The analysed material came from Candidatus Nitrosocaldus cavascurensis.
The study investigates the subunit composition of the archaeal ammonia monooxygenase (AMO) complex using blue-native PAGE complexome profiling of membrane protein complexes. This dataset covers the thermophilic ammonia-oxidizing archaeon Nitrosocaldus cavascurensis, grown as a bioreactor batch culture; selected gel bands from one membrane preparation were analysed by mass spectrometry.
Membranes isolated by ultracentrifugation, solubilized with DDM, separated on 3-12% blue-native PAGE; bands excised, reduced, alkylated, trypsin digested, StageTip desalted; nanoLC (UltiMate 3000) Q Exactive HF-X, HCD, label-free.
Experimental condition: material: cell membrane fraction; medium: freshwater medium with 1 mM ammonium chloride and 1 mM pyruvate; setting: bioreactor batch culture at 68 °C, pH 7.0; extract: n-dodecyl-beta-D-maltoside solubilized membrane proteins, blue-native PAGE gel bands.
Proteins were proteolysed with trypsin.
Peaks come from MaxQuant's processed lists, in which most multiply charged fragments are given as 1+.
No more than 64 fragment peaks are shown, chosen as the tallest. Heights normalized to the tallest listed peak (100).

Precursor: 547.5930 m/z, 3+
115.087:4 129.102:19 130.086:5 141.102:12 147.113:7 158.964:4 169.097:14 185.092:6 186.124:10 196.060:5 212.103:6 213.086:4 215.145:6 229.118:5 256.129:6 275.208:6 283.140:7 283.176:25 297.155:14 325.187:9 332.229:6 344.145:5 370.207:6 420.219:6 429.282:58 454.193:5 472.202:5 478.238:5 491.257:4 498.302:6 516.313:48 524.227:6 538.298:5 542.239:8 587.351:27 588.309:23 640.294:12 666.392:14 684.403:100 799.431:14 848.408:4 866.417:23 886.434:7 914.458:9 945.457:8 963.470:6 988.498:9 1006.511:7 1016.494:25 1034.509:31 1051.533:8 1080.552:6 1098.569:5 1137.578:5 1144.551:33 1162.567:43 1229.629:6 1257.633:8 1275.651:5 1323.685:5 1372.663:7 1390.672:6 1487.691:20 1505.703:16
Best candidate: AN(+0.98)NTAPNAPSNPATGSR (0.30) / ANNTAPN(+0.98)APSNPATGSR (0.20) / ANN(+0.98)TAPNAPSNPATGSR (0.15)
The peaks do not settle the modification site.
Precursor neutral mass: 1639.757 Da
Identified fragments under the best match:
| m/z | ion |
|---|---|
| 420.22 | y4 |
| 491.26 | y5 |
| 588.31 | y6 |
| 886.43 | y9 |